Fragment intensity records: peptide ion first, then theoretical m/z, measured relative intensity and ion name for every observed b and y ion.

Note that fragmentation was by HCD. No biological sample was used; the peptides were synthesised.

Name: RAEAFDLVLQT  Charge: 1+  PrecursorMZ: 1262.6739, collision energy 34
690.3206 : 100% "b(6)+"
357.1881 : 12% "b(3)+"
1143.6157 : 12% "b(10)+"
575.2936 : 8% "b(5)+"
1015.5571 : 7% "b(9)+"
803.4046 : 6% "b(7)+"
902.4730 : 5% "b(8)+"
228.1455 : 4% "b(2)+"
428.2252 : 3% "b(4)+"

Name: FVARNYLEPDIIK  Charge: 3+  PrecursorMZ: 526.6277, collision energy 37
585.3607 : 100% "y(5)+"
751.3886 : 76% "b(6)+"
147.1128 : 60% "y(1)+"
260.1969 : 56% "y(2)+"
666.3695 : 55% "y(11)++"
588.3253 : 42% "b(5)+"
373.2809 : 30% "y(3)+"
864.4727 : 26% "b(7)+"
715.9037 : 23% "y(12)++"
714.4033 : 21% "y(6)+"
488.3079 : 20% "y(4)+"
247.1441 : 17% "b(2)+"
293.1840 : 17% "y(5)++"
993.5153 : 15% "b(8)+"
474.2823 : 12% "b(4)+"
827.4873 : 9% "y(7)+"
376.1979 : 7% "b(6)++"
1205.5950 : 7% "b(10)+"
1104.5935 : 2% "y(9)+"
630.8510 : 1% "y(10)++"

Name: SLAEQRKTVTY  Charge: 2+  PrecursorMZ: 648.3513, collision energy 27
548.2933 : 100% "y(9)++"
201.1234 : 91% "b(2)+"
557.8144 : 91% "b(10)++"
283.1288 : 82% "y(2)+"
507.2906 : 80% "b(9)++"
914.5054 : 70% "b(8)+"
1095.5793 : 70% "y(9)+"
813.4577 : 57% "b(7)+"
1013.5738 : 57% "b(9)+"
457.7563 : 48% "b(8)++"
272.1605 : 31% "b(3)+"
1024.5422 : 31% "y(8)+"
895.4996 : 27% "y(7)+"
512.7747 : 22% "y(8)++"
448.2534 : 19% "y(7)++"
182.0812 : 18% "y(1)+"
407.2325 : 17% "b(7)++"
685.3628 : 16% "b(6)+"
401.2031 : 15% "b(4)+"
604.8353 : 12% "y(10)++"
767.4410 : 12% "y(6)+"

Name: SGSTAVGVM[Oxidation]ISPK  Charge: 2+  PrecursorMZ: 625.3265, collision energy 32
747.4069 : 100% "y(7)+"
846.4753 : 62% "y(8)+"
331.1976 : 27% "y(3)+"
917.5125 : 27% "y(9)+"
244.1656 : 26% "y(2)+"
404.1776 : 22% "b(5)+"
591.3171 : 14% "y(5)+"
145.0608 : 13% "b(2)+"
232.0928 : 11% "b(3)+"
690.3855 : 10% "y(6)+"
444.2816 : 7% "y(4)+"
1018.5601 : 7% "y(10)+"
423.7413 : 6% "y(8)++"
503.2460 : 5% "b(6)+"
147.1128 : 4% "y(1)+"
333.1405 : 3% "b(4)+"
560.2675 : 1% "b(7)+"
659.3359 : 1% "b(8)+"
1105.5922 : 1% "y(11)+"